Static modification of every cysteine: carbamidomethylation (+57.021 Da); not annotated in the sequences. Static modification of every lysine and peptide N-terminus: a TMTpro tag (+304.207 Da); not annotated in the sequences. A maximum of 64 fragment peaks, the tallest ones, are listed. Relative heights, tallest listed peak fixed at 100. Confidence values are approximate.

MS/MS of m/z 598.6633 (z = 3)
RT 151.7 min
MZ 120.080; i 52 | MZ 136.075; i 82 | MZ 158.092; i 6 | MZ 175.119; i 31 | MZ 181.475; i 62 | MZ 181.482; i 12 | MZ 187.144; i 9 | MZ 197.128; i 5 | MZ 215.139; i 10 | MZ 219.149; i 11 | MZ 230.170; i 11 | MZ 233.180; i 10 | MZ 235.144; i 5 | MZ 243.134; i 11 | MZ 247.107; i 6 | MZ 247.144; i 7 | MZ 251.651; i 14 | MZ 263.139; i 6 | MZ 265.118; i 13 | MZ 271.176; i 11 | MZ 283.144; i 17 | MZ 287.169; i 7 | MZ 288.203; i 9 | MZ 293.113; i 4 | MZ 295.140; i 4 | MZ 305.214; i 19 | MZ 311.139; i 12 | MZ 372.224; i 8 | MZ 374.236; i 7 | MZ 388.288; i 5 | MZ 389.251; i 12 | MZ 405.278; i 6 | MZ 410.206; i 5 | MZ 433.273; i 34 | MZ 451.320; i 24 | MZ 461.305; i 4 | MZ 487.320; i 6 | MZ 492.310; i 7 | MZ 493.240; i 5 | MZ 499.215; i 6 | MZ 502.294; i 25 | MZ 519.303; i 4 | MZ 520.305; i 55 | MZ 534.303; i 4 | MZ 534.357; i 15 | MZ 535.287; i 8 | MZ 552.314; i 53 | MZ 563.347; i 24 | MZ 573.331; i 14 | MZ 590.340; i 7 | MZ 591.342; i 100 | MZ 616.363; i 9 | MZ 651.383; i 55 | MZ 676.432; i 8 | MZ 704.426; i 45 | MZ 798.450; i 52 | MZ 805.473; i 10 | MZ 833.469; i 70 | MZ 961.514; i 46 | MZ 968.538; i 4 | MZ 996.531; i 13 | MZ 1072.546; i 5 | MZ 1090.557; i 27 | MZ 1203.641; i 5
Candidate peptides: {"QSALEYFVYTIR": 0.99}
Modifications: only the fixed ones | Share of listed intensity explained: 83% | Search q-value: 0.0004 | Observed mass: 1792.968 Da | Order taken from the database: none
Annotated peaks: 120.080 [Imm-F], 136.075 [Imm-Y], 158.092 [y1-NH3], 175.119 [y1], 187.144 [internal TI-CO], 197.128 [internal TI-H2O], 215.139 [internal TI], 219.149 [internal FV-CO], 235.144 [internal VY-CO], 243.134 [internal LE], 247.107 [internal YT-H2O], 247.144 [internal FV], 263.139 [internal VY], 265.118 [internal YT], 271.176 [y2-NH3], 283.144 [internal YF-CO], 288.203 [y2], 293.113 [internal EY], 305.214 [whole tag], 311.139 [internal YF], 372.224 [y3-NH3], 389.251 [y3], 405.278 [a1], 410.206 [internal YFV], 433.273 [b1], 492.310 [a2], 502.294 [b2-H2O], 520.305 [b2], 534.303 [y4-H2O], 535.287 [y4-NH3], 552.314 [y4], 563.347 [a3], 573.331 [b3-H2O], 591.342 [b3], 651.383 [y5], 676.432 [a4], 704.426 [b4], 798.450 [y6], 805.473 [a5], 833.469 [b5], 961.514 [y7], 968.538 [a6], 996.531 [b6], 1072.546 [y8-H2O], 1090.557 [y8], 1203.641 [y9]

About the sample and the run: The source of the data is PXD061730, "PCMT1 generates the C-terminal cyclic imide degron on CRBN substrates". Species in the dataset: Homo sapiens and Mus musculus. Sample conditions: run type: fraction series; material: hippocampus; tmt channels: wild type and Crbn knockout mice (4 each); fraction: 7. Protease used: trypsin. Acquisition details: instrument Orbitrap Eclipse, fragmentation HCD.